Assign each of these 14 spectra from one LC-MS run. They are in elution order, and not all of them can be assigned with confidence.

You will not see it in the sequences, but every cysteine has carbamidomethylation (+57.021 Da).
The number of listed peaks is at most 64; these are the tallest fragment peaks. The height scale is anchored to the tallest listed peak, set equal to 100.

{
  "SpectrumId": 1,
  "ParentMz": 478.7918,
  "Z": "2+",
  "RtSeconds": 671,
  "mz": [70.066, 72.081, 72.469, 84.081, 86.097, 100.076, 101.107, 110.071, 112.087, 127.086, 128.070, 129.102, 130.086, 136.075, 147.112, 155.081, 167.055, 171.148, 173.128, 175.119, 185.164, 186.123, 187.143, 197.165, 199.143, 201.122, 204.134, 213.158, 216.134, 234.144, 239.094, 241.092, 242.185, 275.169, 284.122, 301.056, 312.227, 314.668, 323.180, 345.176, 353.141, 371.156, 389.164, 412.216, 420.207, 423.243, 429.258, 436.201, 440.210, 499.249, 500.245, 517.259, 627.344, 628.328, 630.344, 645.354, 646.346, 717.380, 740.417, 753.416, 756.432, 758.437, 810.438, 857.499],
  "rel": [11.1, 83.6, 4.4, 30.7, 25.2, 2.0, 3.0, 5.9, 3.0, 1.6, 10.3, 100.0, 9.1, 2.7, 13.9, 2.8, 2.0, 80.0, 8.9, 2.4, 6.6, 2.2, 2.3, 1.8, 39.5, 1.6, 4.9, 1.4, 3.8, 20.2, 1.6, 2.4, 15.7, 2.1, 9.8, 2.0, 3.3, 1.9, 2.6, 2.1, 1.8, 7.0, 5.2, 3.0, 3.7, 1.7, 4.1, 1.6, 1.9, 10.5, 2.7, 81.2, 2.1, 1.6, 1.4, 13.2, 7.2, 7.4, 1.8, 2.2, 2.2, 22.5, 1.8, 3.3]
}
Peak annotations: none made
What it could be: not identified
Neutral mass: 955.569 Da

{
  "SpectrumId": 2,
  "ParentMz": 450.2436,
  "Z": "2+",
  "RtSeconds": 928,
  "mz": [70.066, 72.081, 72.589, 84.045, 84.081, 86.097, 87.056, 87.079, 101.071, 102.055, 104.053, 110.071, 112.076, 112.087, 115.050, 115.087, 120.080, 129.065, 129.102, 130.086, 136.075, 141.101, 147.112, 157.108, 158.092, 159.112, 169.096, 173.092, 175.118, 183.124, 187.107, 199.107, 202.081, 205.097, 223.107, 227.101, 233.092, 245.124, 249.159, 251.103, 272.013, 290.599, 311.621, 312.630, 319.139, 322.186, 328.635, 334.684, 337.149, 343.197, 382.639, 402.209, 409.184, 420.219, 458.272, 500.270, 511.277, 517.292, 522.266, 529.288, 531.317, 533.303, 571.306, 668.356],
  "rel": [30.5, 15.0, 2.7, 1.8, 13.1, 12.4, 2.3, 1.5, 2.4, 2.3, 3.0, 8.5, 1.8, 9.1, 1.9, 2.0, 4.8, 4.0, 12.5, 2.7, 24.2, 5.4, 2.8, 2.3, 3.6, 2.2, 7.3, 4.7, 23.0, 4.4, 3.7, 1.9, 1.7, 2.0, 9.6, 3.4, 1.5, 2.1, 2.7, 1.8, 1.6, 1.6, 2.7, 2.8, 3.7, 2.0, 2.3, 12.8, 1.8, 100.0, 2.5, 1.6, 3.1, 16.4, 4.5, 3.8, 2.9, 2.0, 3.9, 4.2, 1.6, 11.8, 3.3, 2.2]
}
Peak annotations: none made
What it could be: no confident match
Neutral mass: 898.473 Da

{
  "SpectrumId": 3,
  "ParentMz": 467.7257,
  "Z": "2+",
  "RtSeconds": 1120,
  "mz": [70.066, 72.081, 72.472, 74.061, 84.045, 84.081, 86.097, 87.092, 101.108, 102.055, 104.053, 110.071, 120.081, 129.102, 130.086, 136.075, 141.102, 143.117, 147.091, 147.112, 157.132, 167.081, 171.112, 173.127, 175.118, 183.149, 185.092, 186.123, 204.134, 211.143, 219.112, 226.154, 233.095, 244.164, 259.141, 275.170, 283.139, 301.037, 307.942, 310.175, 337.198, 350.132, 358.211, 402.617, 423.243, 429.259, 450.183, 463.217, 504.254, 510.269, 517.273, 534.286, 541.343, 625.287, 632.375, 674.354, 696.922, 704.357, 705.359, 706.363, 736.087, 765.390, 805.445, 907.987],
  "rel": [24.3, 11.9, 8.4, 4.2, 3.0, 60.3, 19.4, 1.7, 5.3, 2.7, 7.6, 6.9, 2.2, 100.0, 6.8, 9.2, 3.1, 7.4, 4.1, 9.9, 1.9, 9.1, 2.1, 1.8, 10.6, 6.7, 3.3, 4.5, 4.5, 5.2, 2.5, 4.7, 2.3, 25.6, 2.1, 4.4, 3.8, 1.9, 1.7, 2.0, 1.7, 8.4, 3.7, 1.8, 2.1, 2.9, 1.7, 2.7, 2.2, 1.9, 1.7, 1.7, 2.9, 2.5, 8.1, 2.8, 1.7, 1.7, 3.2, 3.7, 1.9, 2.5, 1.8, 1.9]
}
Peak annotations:
m/z 84.045: Imm-E-H2O
m/z 84.081: Imm-K-NH3
m/z 86.097: Imm-L/I
m/z 101.108: Imm-K
m/z 102.055: a1
m/z 104.053: Imm-M
m/z 110.071: Imm-H
m/z 129.102: y1-H2O
m/z 130.086: y1-NH3
m/z 136.075: Imm-Y
m/z 147.112: y1
m/z 233.095: a2
m/z 310.175: y2
m/z 504.254: y4
m/z 674.354: y6
What it could be:
* EMGLGHYK - likely
Neutral mass: 933.437 Da

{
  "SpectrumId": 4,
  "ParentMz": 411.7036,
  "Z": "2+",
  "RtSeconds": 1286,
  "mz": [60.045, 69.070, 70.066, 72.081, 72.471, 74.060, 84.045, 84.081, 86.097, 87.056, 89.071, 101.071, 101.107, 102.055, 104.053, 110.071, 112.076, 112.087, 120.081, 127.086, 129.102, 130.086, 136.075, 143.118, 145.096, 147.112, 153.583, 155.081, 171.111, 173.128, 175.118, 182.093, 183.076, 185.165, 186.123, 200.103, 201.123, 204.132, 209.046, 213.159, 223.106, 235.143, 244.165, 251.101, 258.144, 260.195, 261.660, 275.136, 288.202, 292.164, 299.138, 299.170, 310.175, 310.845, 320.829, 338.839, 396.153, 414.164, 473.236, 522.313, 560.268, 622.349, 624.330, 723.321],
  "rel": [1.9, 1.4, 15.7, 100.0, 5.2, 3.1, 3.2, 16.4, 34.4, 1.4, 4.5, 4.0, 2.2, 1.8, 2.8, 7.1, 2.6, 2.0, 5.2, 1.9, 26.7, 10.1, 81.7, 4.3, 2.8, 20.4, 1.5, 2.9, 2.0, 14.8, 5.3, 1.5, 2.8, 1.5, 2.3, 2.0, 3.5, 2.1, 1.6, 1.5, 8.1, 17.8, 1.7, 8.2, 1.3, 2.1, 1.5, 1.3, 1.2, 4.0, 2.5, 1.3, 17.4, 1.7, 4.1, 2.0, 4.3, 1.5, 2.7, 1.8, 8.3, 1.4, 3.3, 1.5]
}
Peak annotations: none made
What it could be: unassigned
Neutral mass: 821.393 Da

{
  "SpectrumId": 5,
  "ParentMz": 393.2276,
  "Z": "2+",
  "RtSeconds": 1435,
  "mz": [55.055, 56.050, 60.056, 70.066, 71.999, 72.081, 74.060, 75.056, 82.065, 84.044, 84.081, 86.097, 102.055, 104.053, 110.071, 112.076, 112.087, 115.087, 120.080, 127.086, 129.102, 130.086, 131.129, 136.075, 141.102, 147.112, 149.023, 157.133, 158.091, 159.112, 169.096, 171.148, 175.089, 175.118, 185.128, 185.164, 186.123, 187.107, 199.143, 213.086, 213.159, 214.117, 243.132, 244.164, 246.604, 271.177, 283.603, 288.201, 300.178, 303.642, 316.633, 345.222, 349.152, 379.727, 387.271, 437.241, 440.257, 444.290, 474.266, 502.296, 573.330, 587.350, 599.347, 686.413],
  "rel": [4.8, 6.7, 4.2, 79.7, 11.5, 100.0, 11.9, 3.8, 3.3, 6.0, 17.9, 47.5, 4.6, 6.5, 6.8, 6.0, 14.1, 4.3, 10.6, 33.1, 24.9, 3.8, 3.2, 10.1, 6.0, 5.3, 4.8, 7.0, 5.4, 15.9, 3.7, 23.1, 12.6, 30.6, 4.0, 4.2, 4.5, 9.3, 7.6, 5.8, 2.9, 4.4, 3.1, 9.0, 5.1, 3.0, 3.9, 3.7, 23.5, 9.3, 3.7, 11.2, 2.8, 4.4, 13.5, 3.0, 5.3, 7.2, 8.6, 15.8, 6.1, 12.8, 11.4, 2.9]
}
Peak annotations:
m/z 70.066: Imm-P
m/z 72.081: Imm-V
m/z 86.097: Imm-L/I
m/z 112.087: Imm-R-NH3
m/z 158.091: y1-NH3
m/z 159.112: a2
m/z 169.096: b2-H2O
m/z 175.118: y1
m/z 185.164: VL-CO internal
m/z 187.107: b2
m/z 213.086: PD internal
m/z 213.159: VL internal
m/z 271.177: y2-NH3
m/z 288.201: y2
m/z 300.178: y5 2+
m/z 387.271: y3
m/z 502.296: y4
m/z 599.347: y5
What it could be:
* VSPDVLR - likely
Neutral mass: 784.441 Da

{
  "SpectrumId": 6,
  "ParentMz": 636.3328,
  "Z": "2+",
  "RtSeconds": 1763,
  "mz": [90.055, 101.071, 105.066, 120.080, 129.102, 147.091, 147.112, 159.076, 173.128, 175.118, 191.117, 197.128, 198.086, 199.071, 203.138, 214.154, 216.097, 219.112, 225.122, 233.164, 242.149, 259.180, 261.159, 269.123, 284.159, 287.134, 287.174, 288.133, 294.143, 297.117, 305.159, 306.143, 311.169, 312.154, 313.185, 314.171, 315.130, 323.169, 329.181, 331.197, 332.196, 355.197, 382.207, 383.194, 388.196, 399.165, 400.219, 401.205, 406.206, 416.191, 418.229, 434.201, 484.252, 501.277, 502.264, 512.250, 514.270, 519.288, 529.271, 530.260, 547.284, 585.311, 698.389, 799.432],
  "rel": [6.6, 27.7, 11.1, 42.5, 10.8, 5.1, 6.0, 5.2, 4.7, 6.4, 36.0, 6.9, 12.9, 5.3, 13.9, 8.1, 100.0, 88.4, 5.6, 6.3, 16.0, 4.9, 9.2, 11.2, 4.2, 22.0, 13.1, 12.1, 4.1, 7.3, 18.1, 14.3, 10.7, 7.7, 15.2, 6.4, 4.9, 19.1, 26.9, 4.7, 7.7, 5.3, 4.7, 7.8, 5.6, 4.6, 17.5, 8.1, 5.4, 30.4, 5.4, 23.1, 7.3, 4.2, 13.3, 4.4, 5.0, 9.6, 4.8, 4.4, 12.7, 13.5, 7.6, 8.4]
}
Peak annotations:
m/z 101.071: Imm-Q
m/z 173.128: a2
m/z 175.118: y1
m/z 287.174: a3
m/z 383.194: y3-NH3
m/z 400.219: y7 2+
m/z 514.270: y4
m/z 585.311: y5
m/z 698.389: y6
m/z 799.432: y7
What it could be:
* LSNGTTIANPQR - likely
Neutral mass: 1270.651 Da

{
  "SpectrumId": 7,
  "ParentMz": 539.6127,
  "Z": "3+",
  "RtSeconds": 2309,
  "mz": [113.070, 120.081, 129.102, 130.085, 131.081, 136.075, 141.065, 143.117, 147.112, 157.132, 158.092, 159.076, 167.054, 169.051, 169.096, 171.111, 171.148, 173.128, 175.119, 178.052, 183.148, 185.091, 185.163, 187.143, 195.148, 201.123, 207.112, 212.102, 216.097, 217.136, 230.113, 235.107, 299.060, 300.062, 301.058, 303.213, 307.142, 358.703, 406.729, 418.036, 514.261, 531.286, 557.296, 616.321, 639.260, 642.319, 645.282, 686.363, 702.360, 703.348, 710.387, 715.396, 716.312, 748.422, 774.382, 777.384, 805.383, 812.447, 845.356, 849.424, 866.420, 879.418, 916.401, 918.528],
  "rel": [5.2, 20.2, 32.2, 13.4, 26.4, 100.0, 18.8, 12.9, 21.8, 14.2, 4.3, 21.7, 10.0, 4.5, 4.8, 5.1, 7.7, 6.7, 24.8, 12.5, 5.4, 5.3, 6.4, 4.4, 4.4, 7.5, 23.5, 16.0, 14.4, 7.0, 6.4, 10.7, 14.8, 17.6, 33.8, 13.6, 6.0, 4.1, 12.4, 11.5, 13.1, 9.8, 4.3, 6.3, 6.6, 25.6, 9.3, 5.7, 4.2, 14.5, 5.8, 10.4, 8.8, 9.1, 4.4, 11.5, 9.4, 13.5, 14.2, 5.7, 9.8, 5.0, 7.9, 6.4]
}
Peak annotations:
m/z 129.102: y1-H2O
m/z 130.085: y1-NH3
m/z 136.075: Imm-Y
m/z 147.112: y1
m/z 201.123: y2-NH3
m/z 212.102: ASA-H2O internal
m/z 230.113: ASA internal
m/z 406.729: y8 2+
m/z 514.261: b4
m/z 642.319: b5
m/z 715.396: y7
m/z 777.384: a6
m/z 805.383: b6
m/z 812.447: y8
What it could be:
* RLEDQYPPLEASAK - very likely
Elemental formula: C71H113N19O24
Calculated monoisotopic mass: 1615.8206 Da
Matched intensity: 36%
Neutral mass: 1615.816 Da

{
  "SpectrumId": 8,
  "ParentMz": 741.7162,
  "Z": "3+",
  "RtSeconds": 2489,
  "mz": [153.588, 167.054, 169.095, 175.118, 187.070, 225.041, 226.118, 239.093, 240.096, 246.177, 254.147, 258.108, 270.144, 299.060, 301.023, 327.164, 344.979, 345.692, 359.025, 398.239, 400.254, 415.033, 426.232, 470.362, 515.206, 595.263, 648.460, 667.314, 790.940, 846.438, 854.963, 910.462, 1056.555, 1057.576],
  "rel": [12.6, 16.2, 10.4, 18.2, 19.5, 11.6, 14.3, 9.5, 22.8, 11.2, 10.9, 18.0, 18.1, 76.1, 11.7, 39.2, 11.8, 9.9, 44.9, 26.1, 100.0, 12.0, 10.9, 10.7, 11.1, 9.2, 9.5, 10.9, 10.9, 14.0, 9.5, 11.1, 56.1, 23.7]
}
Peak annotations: none made
What it could be: unknown
Neutral mass: 2222.127 Da

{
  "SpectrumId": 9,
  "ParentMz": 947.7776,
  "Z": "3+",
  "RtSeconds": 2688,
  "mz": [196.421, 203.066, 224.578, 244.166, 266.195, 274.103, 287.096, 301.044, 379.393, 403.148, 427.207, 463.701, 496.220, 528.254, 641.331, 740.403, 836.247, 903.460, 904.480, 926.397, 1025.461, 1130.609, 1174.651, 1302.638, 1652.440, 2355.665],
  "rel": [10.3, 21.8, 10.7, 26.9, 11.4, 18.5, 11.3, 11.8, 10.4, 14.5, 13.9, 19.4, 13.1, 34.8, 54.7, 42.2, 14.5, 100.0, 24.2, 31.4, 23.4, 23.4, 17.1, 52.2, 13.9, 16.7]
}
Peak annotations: none made
What it could be: no peptide assigned
Neutral mass: 2840.311 Da
Several fragments fit a peptide of similar m/z: SDAESKGNHVGDGQGVGDNIYVITHDR/3 at m/z 947.44, with b2 203.066, b3 274.103, b4 403.148, y3 427.207, y4 528.254, y6 740.403, b9 926.397, b10 1025.461, y11 1302.638

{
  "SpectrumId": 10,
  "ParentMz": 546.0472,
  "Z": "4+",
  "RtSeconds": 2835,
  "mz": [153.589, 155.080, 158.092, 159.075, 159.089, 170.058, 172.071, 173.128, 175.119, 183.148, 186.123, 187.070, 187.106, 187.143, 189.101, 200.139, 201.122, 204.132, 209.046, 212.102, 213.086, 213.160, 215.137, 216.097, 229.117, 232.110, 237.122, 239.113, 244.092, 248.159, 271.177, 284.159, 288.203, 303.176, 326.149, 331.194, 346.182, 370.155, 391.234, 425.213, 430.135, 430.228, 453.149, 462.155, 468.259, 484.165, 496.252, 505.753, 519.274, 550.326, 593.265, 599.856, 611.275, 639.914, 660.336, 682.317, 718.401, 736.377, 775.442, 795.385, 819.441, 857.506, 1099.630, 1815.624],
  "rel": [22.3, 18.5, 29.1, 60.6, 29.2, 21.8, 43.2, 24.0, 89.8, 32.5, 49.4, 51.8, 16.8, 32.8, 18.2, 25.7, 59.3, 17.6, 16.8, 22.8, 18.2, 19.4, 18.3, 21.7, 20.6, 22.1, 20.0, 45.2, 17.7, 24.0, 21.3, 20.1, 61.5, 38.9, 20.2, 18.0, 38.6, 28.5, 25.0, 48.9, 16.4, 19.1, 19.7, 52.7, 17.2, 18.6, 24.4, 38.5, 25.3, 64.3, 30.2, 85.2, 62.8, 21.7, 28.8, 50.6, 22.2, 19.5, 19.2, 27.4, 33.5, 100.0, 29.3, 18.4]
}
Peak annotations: none made
What it could be: not identified
Neutral mass: 2180.160 Da

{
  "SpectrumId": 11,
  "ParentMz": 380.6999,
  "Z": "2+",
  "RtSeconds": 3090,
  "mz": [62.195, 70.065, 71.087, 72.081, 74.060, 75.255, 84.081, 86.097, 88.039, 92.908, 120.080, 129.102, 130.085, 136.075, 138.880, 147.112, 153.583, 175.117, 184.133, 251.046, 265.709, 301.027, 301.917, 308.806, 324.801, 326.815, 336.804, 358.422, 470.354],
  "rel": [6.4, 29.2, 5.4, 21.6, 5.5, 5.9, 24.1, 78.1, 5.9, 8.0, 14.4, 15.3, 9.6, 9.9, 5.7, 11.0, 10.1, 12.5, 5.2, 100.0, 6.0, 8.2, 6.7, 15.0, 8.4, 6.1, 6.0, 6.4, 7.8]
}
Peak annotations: none made
What it could be: no peptide assigned
Neutral mass: 759.385 Da

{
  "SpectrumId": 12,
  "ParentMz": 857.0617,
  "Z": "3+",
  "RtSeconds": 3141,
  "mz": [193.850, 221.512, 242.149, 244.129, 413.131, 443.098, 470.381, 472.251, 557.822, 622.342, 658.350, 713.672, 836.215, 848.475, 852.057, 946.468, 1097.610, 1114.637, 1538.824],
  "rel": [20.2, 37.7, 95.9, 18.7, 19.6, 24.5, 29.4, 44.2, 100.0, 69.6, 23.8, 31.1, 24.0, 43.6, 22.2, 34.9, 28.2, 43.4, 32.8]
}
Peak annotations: none made
What it could be: unassigned
Neutral mass: 2568.163 Da

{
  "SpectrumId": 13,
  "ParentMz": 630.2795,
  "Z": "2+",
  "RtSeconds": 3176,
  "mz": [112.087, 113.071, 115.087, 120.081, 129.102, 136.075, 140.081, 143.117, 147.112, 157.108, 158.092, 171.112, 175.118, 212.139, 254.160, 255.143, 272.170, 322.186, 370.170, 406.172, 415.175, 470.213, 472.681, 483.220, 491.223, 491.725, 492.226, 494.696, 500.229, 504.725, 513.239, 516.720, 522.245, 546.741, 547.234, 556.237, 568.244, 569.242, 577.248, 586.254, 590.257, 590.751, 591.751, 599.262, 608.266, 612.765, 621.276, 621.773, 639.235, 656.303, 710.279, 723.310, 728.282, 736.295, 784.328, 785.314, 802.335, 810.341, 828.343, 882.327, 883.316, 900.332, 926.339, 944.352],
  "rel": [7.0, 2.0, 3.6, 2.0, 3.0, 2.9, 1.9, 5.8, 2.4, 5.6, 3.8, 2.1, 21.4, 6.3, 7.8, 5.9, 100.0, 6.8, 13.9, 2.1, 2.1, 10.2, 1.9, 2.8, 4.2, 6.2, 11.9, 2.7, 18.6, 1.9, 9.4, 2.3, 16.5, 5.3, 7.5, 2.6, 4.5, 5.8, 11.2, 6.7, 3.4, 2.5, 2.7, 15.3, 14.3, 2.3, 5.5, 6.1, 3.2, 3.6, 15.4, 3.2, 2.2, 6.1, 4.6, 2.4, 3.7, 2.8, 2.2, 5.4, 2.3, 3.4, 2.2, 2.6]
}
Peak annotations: none made
What it could be: no peptide assigned
Neutral mass: 1258.544 Da

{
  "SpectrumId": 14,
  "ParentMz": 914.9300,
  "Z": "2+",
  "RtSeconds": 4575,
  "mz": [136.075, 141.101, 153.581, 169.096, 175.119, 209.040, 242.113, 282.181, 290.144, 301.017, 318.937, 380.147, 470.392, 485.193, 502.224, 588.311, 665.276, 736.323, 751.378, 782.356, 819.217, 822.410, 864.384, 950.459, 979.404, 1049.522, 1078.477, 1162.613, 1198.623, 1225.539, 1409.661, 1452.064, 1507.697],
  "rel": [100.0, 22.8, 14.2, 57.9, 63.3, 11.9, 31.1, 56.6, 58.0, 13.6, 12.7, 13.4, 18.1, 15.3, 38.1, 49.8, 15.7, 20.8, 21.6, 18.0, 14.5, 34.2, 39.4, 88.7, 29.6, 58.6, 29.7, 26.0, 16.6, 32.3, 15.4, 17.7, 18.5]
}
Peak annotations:
m/z 136.075: Imm-Y
m/z 175.119: y1
m/z 242.113: b3-H2O
m/z 380.147: TYD internal
m/z 588.311: y5
m/z 751.378: y6
m/z 822.410: y7
m/z 950.459: y8
m/z 1049.522: y9
m/z 1162.613: y10
What it could be:
* GTTYDELVQAYGEQVR - very likely
Elemental formula: C79H121N21O29
Calculated monoisotopic mass: 1827.8639 Da
Matched intensity: 45%
Neutral mass: 1827.845 Da
Likely also present: TGYPALFVDQAYPDDR/2 at m/z 914.43, with y2 290.144, y4 502.224, y6 736.323, y7 864.384, y8 979.404, y9 1078.477, y10 1225.539, y12 1409.661

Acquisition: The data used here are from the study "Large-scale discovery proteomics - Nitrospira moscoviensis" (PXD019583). Species of origin: Nitrospira moscoviensis. Sample conditions: run type: fraction series; strain: M-1; genome: NZ_CP011801.1; material: cells; medium: NOB mineral salts medium with nitrite; setting: membrane bioreactor, steady state; extract: soluble protein fraction, high pH reversed-phase fractionated; fraction: high pH fraction 3. Proteins were cut into peptides with trypsin. The data come from Q Exactive.